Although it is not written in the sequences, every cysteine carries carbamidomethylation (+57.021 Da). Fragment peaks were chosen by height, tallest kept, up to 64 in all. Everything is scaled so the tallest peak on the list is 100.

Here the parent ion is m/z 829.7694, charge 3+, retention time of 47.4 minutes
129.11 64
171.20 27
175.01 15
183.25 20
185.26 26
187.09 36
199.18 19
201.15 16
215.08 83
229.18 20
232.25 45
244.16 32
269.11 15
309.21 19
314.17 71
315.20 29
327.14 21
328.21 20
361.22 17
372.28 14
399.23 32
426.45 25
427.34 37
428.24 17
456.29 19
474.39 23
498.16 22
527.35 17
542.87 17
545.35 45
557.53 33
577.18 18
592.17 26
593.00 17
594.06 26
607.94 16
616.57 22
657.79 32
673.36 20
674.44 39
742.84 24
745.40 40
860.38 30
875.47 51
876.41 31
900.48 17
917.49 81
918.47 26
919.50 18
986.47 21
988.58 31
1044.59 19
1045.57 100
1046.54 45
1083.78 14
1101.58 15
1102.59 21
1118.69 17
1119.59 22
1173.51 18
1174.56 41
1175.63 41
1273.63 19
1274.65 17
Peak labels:
y11	1045.57
y9	917.49
y5	545.35
y2	232.25
y11 iso1	1046.54
y12	1174.56
y7	745.40
y6	674.44
b12^2	657.79
y10	988.58
y8	860.38
y9 iso1	918.47
b4	426.45
y4	474.39
b22-H2O^2	1119.59
y13	1273.63
b3-H2O	309.21
y4-H2O	456.29
y3	361.22
y13 iso1	1274.65
b5 or y5-H2O	527.35
y9-NH3	900.48
b11^2	607.94
b10	1101.58
Best match: KVVVTKDETTIVEGAGDAEAIQ[+0.9840]GR, 99%
Mods: deamidation on Q22
Chemical formula: C105H179N29O40
Theoretical neutral mass: 2486.2864 Da
Precursor mass error: -0.0 ppm
Share of listed intensity explained: 42%
Cleavages seen: 14 of 23
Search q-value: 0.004
Protein match: Chaperonin GroEL 2 (groEL2, A0QQU5)
Protein's organism: Mycolicibacterium smegmatis
Precursor neutral mass: 2486.286 Da

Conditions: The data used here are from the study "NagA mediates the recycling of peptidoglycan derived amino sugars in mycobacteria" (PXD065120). The sample analysed here came from Mycolicibacterium smegmatis. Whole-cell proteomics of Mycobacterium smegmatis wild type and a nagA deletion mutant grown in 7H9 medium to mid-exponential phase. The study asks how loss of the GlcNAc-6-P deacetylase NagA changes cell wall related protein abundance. Sample details: material: whole cells; medium: Middlebrook 7H9; time: mid-exponential phase (OD600 0.8); genotype: wild type. Protein cleavage by trypsin. Analysis was carried out on Orbitrap Fusion. Fragment m/z values are accurate only to about 0.5.